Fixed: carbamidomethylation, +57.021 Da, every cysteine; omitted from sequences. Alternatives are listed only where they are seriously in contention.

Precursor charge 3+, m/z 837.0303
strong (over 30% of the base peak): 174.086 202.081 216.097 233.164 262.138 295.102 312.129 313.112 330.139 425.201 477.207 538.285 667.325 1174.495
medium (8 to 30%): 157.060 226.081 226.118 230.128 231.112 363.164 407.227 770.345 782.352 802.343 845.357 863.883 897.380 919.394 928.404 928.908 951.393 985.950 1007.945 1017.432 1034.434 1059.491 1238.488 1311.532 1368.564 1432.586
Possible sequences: {"NSQFIETSGLGHGM[Oxidation]HDDELYDK": 0.99}
Chemical formula: C106H157N29O40S | Theoretical neutral mass: 2508.0863 Da | Precursor error: -6.9 ppm | Explained intensity: 65% | Cleavages seen: 12 of 21 | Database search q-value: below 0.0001 | Species: Flavobacterium johnsoniae
Marked peaks: y2 at 262.14 | y3 at 425.20 | y4 at 538.29 | y5 at 667.33 | y6 at 782.35 | y7 at 897.38 | y8 at 1034.43 | y10 at 1238.49 | y15++ at 845.36 | b2 at 202.08 | b3 at 330.14 | b4 at 477.21 | y10-CH4SO at 1174.50 | y17-H2O++ at 951.39 | y18-H2O++ at 1007.95 | b3-H2O at 312.13 | b3-NH3 at 313.11 | a2 at 174.09 | SQ internal at 216.10 | SQF internal at 363.16

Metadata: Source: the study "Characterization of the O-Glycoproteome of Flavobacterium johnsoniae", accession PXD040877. The sample comes from Flavobacterium johnsoniae UW101. Recorded for this sample: strain: UW101; material: soluble fraction; extract: SDS-PAGE gel bands, trypsin digest. Cleaved with trypsin. The mass spectrometer used for acquisition was Orbitrap Fusion Lumos.